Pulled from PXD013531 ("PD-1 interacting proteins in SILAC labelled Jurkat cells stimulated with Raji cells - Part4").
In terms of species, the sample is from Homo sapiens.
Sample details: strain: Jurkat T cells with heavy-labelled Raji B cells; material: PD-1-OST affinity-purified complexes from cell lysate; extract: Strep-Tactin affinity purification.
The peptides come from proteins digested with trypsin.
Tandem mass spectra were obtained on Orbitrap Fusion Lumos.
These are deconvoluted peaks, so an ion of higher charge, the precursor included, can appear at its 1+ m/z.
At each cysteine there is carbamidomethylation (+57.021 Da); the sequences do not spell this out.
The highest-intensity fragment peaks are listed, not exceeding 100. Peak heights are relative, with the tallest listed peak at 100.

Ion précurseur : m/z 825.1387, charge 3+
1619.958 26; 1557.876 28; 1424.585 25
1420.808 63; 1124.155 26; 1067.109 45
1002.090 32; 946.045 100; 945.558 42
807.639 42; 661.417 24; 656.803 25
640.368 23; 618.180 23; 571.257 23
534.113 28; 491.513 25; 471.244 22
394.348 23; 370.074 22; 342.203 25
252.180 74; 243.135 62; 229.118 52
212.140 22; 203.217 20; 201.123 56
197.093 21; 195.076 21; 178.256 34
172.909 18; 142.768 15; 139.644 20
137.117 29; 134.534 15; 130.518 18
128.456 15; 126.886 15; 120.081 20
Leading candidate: EVIELPVK[Label:13C(6)15N(2)]HPELFEALGIAQPK[Label:13C(6)15N(2)]
ID confidence: 0.90
Runners-up: none
Mods: a heavy SILAC label on K8 and a heavy SILAC label on K22 | Chemical formula: C103[13C]12H185N23[15N]4O32 | Calculated monoisotopic mass: 2472.3963 Da | Bond coverage: 8 of 21 | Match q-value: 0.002 | Organism: Homo sapiens | Measured neutral mass: 2472.394 Da
Annotated peaks: 252.180 = y2, 1420.808 = y13, 1557.876 = y14, 945.558 = y17^2+, 1002.090 = y18^2+, 229.118 = b2, 342.203 = b3, 471.244 = b4, 640.368 = b11^2+, 137.117 = y1-H2O, 201.123 = a2, 120.081 = F immonium